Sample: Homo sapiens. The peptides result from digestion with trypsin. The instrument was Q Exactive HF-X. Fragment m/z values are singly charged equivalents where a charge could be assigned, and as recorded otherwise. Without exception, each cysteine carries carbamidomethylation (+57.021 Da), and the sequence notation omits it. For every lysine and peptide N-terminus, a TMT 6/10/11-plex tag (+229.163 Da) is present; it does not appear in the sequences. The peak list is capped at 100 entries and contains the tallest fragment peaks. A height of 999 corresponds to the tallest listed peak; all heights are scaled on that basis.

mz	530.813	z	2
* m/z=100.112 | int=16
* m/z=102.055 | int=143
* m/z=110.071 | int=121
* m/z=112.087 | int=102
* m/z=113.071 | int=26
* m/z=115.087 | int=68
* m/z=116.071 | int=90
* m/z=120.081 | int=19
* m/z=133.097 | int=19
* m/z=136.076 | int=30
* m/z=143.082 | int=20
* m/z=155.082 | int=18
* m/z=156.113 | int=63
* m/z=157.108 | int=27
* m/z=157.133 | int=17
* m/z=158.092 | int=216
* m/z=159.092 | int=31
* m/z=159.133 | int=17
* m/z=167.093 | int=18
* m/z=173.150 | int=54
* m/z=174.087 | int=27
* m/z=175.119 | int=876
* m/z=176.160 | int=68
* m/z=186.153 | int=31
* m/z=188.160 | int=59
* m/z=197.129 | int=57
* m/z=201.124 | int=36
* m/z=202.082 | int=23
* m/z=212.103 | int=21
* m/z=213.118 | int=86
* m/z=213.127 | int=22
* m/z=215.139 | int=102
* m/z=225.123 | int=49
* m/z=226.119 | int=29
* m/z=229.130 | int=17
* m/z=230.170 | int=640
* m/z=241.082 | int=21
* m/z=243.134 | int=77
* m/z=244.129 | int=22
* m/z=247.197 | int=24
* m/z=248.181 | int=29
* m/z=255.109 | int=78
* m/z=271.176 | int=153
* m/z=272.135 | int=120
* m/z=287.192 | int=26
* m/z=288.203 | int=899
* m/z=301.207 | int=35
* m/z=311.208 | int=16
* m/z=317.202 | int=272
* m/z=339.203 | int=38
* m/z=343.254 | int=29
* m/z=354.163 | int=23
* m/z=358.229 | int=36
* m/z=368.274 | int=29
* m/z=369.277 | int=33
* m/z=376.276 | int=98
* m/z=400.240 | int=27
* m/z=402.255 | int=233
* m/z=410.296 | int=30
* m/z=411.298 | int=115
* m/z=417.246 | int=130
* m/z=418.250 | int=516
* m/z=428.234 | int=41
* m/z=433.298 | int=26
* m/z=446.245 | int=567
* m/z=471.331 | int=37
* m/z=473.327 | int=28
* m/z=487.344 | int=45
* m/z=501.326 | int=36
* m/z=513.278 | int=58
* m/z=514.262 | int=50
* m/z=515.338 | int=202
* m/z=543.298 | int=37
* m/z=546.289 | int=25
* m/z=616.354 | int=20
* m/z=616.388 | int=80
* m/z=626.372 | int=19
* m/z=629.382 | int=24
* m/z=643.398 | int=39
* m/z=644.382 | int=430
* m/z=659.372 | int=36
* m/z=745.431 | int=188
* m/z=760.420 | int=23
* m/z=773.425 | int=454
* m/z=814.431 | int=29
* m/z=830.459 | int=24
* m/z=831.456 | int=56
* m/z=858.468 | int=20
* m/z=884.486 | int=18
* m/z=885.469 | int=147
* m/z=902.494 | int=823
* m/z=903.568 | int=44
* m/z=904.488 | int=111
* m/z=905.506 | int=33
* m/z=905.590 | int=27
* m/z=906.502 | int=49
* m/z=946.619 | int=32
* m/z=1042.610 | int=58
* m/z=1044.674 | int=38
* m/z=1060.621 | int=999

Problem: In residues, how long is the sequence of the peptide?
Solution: 7 residues in total.

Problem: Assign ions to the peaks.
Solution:
175.119 → y1 +R
288.203 → y2 +L
417.246 → y3 +E
546.289 → y4 +E
659.372 → y5 +I
760.420 → y6 +T
301.207 → b1 +A
402.255 → b2 +T
515.338 → b3 +I
644.382 → b4 +E
773.425 → b5 +E
157.108 → y1-H2O
158.092 → y1-NH3
271.176 → y2-NH3
626.372 → b4-H2O
487.344 → a3
616.388 → a4
745.431 → a5
1060.621 → precursor
102.055 → imm E
112.087 → imm R-NH3
230.170 → whole tag

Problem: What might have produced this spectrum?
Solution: ATIEELR (0.98)